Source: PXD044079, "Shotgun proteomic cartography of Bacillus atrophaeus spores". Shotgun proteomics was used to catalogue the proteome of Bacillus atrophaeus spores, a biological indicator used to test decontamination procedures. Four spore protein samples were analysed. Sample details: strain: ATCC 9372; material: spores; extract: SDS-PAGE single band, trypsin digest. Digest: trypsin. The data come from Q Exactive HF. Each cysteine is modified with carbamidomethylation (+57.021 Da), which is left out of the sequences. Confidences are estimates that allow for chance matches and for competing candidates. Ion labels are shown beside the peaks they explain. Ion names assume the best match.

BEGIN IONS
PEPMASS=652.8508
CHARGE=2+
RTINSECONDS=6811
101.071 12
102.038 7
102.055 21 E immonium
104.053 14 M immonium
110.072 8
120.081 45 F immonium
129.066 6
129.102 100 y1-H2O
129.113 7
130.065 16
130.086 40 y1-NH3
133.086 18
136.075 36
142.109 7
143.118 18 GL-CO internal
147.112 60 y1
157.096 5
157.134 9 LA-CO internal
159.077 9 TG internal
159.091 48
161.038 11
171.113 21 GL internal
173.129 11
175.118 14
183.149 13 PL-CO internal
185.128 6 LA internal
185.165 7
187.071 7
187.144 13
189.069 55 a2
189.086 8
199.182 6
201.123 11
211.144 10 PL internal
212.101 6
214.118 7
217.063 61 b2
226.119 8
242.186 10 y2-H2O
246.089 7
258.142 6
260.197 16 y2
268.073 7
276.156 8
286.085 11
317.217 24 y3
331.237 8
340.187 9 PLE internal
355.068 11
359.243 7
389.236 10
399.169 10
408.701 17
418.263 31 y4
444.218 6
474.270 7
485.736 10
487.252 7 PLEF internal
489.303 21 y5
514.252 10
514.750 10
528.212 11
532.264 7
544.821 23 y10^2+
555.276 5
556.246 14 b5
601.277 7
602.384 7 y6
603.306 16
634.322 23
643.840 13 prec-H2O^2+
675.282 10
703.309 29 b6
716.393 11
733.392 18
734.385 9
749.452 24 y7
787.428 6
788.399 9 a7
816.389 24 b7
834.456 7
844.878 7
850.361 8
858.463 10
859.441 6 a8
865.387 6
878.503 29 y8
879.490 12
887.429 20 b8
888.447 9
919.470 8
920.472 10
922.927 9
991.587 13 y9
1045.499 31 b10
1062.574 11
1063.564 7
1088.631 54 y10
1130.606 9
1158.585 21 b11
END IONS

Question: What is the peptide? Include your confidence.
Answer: M(ox)S(-h2o)PLEFLATGLK
Confidence: 90%

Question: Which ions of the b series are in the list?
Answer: b2, b5, b6, b7, b8, b10 and b11.

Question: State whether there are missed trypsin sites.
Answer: No missed cleavages.

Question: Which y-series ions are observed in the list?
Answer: y1, y2, y3, y4, y5, y6, y7, y8, y9 and y10.